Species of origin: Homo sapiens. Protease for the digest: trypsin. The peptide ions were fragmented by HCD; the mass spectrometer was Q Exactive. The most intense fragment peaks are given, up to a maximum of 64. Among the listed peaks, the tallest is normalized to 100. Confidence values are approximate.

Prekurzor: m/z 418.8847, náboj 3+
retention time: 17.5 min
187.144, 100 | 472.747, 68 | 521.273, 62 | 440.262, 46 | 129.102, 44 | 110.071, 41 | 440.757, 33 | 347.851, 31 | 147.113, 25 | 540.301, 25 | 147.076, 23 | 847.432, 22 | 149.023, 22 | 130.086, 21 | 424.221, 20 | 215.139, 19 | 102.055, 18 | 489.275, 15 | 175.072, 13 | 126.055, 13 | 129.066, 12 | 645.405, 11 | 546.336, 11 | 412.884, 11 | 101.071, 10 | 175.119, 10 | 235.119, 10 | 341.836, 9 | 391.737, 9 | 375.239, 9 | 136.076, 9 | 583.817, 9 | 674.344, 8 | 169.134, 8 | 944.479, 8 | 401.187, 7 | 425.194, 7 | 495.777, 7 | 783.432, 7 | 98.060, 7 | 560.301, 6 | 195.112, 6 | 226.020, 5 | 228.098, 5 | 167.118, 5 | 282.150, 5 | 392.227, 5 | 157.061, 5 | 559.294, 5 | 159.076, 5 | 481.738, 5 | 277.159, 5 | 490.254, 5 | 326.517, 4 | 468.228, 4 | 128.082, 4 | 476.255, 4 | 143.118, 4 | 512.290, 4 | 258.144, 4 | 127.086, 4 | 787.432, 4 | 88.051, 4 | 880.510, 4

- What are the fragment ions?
  147.11 (y1 +K), 560.30 (y5), 674.34 (y6 +N), 787.43 (y7 +L), 559.29 (y10^2 +SDK), 468.23 (b4), 490.25 (b9^2), 129.10 (y1-H2O), 130.09 (y1-NH3), 258.14 (y2-H2O), 282.15 (b5-H2O^2), 425.19 (b8-NH3^2), 481.74 (b9-NH3^2), 412.88 (parent-H2O^3), 102.06 (immonium E), 110.07 (immonium H)

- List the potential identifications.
  HSDKLNGNLEK
Confidence: 99%

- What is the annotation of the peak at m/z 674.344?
  The peak at m/z 674.344 comes from y6, that is, the last 6 residues (NGNLEK), charge 1+.